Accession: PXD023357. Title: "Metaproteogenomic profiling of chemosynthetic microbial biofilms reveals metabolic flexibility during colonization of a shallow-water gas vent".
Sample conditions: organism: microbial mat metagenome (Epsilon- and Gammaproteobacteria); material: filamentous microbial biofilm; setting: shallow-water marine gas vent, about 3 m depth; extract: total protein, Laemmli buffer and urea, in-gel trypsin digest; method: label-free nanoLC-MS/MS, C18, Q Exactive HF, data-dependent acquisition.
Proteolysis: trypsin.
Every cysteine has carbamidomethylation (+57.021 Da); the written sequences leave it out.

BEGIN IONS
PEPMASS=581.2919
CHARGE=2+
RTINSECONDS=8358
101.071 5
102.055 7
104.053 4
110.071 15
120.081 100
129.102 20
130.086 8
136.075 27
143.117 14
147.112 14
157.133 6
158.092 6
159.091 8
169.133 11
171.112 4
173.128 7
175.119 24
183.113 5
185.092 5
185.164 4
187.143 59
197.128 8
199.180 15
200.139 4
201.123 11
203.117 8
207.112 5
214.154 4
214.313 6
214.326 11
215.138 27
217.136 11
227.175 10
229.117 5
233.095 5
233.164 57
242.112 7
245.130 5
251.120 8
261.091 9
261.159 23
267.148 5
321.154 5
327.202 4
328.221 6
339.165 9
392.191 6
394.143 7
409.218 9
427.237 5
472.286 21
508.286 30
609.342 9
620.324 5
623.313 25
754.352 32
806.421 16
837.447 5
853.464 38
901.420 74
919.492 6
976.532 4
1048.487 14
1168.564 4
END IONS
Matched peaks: {"175.119": "y(1)", "409.218": "y(3)", "508.286": "y(4)", "623.313": "y(5)", "754.352": "y(6)", "901.420": "y(7)", "1048.487": "y(8)", "261.159": "b(2)", "158.092": "y(1)-NH3", "321.154": "y(2)-NH3", "392.191": "y(3)-NH3", "233.164": "a(2)", "143.117": "int. VA-CO", "171.112": "int. VA", "394.143": "int. FMD", "104.053": "imm. M", "120.081": "imm. F", "136.075": "imm. Y"}
Plausible peptides:
1) LFFMDVAYR, 99%
Modifications: none; Chemical formula: C56H80N12O13S; Bonds covered: 7 of 8; Cleavage: one end was not made by the enzyme; Order not fixed by the main ion series: A7-Y8